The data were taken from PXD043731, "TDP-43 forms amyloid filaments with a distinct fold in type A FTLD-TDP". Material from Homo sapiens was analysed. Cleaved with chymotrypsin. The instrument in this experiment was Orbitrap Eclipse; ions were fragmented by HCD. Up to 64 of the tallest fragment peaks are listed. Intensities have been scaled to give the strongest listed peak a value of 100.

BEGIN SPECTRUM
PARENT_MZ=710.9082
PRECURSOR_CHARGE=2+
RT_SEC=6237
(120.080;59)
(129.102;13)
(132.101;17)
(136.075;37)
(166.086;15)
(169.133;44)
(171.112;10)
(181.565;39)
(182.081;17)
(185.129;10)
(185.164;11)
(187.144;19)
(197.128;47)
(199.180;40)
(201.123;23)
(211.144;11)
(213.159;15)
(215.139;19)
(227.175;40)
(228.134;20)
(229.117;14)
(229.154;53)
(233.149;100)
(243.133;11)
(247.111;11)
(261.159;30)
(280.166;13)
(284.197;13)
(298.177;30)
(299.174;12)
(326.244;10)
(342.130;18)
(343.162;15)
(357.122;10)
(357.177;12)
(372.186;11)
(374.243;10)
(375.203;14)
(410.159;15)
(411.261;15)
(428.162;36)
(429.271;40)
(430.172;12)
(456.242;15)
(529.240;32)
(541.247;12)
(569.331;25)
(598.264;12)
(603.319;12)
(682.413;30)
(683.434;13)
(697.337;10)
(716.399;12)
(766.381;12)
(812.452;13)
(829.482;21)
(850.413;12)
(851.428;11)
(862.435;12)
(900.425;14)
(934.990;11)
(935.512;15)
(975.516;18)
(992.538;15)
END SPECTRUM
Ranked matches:
* IIVENLFYPVTL - 0.99
Modified residues: none
Chemical formula: C70H109N13O18
Share of listed intensity explained: 45%
Measured neutral mass: 1419.802 Da
Specificity: one end was not made by the enzyme
Stretches of unproven order: E4-N5, P9-V10
Assigned peaks: 120.080 imm F | 132.101 y1 | 136.075 imm Y | 199.180 a2 | 215.139 y2-H2O | 227.175 b2 | 233.149 y2 | 280.166 int. PVT-H2O | 298.177 int. PVT | 326.244 b3 | 343.162 int. VEN | 357.177 int. ENL | 375.203 int. NLF | 411.261 y4-H2O | 429.271 y4 | 456.242 int. IVEN | 569.331 b5 | 682.413 b6 | 812.452 b7-NH3 | 829.482 b7 | 975.516 b8-NH3 | 992.538 b8